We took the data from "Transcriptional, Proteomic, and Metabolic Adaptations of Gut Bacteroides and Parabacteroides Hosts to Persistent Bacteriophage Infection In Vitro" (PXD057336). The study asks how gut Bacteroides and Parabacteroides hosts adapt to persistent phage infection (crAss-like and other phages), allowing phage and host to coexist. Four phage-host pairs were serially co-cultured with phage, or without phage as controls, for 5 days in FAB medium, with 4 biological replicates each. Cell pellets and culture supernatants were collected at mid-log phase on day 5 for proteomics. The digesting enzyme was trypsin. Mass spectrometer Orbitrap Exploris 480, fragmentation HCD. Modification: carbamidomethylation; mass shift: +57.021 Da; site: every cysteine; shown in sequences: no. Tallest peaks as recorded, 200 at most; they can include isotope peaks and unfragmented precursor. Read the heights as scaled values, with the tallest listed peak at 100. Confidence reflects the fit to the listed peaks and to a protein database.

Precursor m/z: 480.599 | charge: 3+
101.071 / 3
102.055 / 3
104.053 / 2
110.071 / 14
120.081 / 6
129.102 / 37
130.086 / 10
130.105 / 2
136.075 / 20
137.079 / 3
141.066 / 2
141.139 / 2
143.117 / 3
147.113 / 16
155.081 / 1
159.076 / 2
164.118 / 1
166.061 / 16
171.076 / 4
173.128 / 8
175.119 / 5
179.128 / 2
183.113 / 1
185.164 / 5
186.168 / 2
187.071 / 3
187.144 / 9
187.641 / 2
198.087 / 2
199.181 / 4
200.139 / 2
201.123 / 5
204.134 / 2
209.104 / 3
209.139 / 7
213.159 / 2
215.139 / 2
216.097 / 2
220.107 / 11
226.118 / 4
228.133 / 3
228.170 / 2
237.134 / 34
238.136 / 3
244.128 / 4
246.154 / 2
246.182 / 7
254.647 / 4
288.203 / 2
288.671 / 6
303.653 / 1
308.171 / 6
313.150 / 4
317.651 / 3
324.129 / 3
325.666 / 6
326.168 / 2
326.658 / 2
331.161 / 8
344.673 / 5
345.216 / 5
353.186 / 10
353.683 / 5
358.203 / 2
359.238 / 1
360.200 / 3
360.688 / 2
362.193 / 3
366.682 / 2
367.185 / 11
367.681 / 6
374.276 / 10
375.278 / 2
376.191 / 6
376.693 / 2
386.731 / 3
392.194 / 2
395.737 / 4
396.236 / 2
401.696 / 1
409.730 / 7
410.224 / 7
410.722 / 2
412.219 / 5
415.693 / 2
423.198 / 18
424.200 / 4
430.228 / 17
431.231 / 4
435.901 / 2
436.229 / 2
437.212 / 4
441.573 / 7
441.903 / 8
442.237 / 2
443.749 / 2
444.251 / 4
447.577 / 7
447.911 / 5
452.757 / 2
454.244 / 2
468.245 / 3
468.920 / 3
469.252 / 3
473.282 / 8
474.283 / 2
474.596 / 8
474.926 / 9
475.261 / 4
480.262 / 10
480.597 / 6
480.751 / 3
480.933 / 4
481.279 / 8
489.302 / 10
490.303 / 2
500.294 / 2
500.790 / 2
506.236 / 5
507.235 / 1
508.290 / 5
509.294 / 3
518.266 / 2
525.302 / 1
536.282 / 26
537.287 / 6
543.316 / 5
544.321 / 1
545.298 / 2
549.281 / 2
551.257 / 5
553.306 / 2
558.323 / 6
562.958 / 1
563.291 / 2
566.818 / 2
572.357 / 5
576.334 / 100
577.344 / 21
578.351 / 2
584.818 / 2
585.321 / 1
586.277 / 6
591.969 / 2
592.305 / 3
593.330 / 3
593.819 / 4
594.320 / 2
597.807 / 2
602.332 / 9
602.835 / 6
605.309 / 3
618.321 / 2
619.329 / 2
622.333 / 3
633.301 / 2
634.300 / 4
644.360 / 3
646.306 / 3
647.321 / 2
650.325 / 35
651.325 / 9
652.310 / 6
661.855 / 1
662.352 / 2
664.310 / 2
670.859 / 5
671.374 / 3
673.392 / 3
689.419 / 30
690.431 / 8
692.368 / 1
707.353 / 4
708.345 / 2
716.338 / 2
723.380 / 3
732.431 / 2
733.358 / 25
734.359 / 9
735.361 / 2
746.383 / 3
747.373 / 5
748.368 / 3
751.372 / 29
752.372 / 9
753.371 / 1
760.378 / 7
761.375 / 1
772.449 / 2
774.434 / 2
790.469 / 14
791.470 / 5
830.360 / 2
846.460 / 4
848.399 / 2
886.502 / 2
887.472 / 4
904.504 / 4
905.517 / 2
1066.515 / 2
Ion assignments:
| m/z | ion |
|---|---|
| 110.071 | imm(H) |
| 129.102 | y1-H2O |
| 130.086 | y1-NH3 |
| 130.105 | y1-H2O+i |
| 147.113 | y1 |
| 159.076 | int(AD-CO) |
| 173.128 | int(LS-CO) |
| 179.128 | y3-NH3(2+) |
| 183.113 | int(LS-H2O) |
| 187.071 | int(AD) |
| 187.144 | int(TL-CO) |
| 187.641 | y3(2+) |
| 198.087 | int(NT-H2O) |
| 200.139 | int(LN-CO) |
| 201.123 | int(LS) |
| 209.104 | int(HA) |
| 209.139 | a2 |
| 215.139 | int(TL) |
| 216.097 | int(NT) |
| 228.133 | int(LN) |
| 228.170 | y2-H2O |
| 237.134 | b2 |
| 238.136 | b2+i |
| 244.128 | int(DK) |
| 246.182 | y2 |
| 288.671 | y5(2+) |
| 308.171 | b3 |
| 313.150 | int(SDK-H2O) |
| 324.129 | int(HAD) |
| 325.666 | b6(2+) |
| 326.168 | b6(2+)+i |
| 331.161 | int(SDK) |
| 345.216 | y6(2+) |
| 367.185 | b7-H2O(2+) |
| 374.276 | y3 |
| 375.278 | y3+i |
| 376.191 | b7(2+) |
| 376.693 | b7(2+)+i |
| 386.731 | y7-H2O(2+) |
| 395.737 | y7(2+) |
| 396.236 | y7(2+)+i |
| 423.198 | b4 |
| 424.200 | b4+i |
| 430.228 | int(SDKV) |
| 431.231 | int(SDKV)+i |
| 437.212 | int(HADL) |
| 443.749 | y8-H2O(2+) |
| 447.577 | y12(3+) |
| 447.911 | y12(3+)+i |
| 452.757 | y8(2+) |
| 474.596 | parent-H2O(3+) |
| 474.926 | parent-NH3(3+) |
| 475.261 | parent-NH3(3+)+i |
| 480.597 | parent(3+) |
| 480.933 | parent(3+)+i |
| 489.302 | y4 |
| 490.303 | y4+i |
| 500.294 | y9-H2O(2+) |
| 500.790 | y9-NH3(2+) |
| 508.290 | a5 |
| 509.294 | a5+i |
| 518.266 | b5-H2O |
| 536.282 | b5 |
| 537.287 | b5+i |
| 558.323 | y5-H2O |
| 566.818 | y10(2+) |
| 576.334 | y5 |
| 593.330 | y11-H2O(2+) |
| 593.819 | y11-NH3(2+) |
| 594.320 | y11-NH3(2+)+i |
| 597.807 | b11(2+) |
| 602.332 | y11(2+) |
| 602.835 | y11(2+)+i |
| 622.333 | a6 |
| 633.301 | b6-NH3 |
| 650.325 | b6 |
| 651.325 | b6+i |
| 661.855 | y12-H2O(2+) |
| 662.352 | y12-NH3(2+) |
| 670.859 | y12(2+) |
| 689.419 | y6 |
| 723.380 | a7 |
| 733.358 | b7-H2O |
| 734.359 | b7-H2O+i |
| 735.361 | b7-H2O+2i |
| 751.372 | b7 |
| 752.372 | b7+i |
| 753.371 | b7+2i |
| 772.449 | y7-H2O |
| 790.469 | y7 |
| 791.470 | y7+i |
| 886.502 | y8-H2O |
| 904.504 | y8 |
| 1066.515 | b10 |
Peptide call: VHADLNTLSDKVK
Estimated probability: 0.99
Formula: C62H106N18O21; Calculated monoisotopic mass: 1438.7780 Da; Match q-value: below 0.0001; Precursor neutral mass: 1438.775 Da; Order not fixed by the main ion series: none